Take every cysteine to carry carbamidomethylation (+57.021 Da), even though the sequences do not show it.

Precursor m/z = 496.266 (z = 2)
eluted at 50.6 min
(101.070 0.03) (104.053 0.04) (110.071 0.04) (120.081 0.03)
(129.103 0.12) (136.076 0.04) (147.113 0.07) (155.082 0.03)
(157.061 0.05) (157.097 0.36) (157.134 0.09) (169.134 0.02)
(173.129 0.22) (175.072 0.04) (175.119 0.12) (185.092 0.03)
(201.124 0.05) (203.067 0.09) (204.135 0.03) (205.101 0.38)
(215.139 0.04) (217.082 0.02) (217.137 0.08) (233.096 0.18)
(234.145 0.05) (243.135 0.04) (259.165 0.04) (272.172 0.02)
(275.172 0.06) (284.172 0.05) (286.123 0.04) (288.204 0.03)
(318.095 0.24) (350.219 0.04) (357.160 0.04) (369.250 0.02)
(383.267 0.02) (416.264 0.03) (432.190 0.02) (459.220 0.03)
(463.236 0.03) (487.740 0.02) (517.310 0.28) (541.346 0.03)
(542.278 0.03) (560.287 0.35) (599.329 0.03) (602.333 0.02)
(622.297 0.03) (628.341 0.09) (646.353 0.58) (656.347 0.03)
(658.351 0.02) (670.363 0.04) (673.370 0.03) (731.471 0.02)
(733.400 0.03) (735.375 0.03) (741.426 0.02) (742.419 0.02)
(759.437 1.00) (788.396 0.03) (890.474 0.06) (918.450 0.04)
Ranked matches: {"TMIETQIR": "secure"}
PTMs: none
Matched intensity: 50%
Bonds covered: 7 of 7
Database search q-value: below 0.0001
Protein match: Major facilitator superfamily (MFS) profile domain-containing protein (g.13611, A0A1B6EXG4)
Position in protein: 267-274
Observed mass: 990.517 Da
Peak annotations: 175.119 y1; 288.204 y2; 416.264 y3; 517.310 y4; 646.353 y5; 759.437 y6; 890.474 y7; 233.096 b2; 628.341 y5-H2O; 741.426 y6-H2O; 205.101 a2; 215.139 int IE-CO; 243.135 int IE; 101.070 immonium Q; 104.053 immonium M

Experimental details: The sample: organism: Cuerna striata; material: spermatostyles (pooled from several males); extract: SDS-PAGE gel slice, in-gel tryptic digest; fraction: gel slice 2. For digestion, trypsin was used. The experiment used Orbitrap Fusion Lumos as its mass spectrometer.